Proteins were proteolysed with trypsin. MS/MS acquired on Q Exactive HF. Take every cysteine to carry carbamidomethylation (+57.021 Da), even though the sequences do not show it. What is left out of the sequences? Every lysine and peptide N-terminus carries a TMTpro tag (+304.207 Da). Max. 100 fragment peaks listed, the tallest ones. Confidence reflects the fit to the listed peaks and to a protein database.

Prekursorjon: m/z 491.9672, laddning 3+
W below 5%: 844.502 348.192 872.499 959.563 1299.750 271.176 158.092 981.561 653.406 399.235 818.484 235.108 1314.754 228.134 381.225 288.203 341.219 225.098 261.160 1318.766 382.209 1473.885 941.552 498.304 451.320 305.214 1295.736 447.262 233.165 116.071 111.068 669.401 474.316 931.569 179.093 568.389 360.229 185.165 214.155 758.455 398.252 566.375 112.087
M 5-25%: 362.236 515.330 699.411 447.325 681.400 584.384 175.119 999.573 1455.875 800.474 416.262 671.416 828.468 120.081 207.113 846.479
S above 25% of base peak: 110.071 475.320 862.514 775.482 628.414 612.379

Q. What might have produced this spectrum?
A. GLHSFLVQIR [0.99]

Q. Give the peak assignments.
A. 110.071 = immonium H, 112.087 = immonium R-NH3, 120.081 = immonium F, 158.092 = y1-NH3, 175.119 = y1, 207.113 = int SF-CO, 225.098 = int HS, 228.134 = int VQ, 233.165 = int FL-CO, 235.108 = int SF, 261.160 = int FL, 271.176 = y2-NH3, 288.203 = y2, 305.214 = intact tag, 341.219 = int LVQ, 348.192 = int SFL, 360.229 = int FLV, 362.236 = b1, 398.252 = y3-H2O, 399.235 = y3-NH3, 416.262 = y3, 447.262 = int SFLV, 447.325 = a2, 475.320 = b2, 498.304 = y4-NH3, 515.330 = y4, 584.384 = a3, 612.379 = b3, 628.414 = y5, 671.416 = a4, 681.400 = b4-H2O, 699.411 = b4, 758.455 = y6-NH3, 775.482 = y6, 818.484 = a5, 828.468 = b5-H2O, 844.502 = y7-H2O, 846.479 = b5, 862.514 = y7, 931.569 = a6, 941.552 = b6-H2O, 959.563 = b6, 981.561 = y8-H2O, 999.573 = y8, 1473.885 = p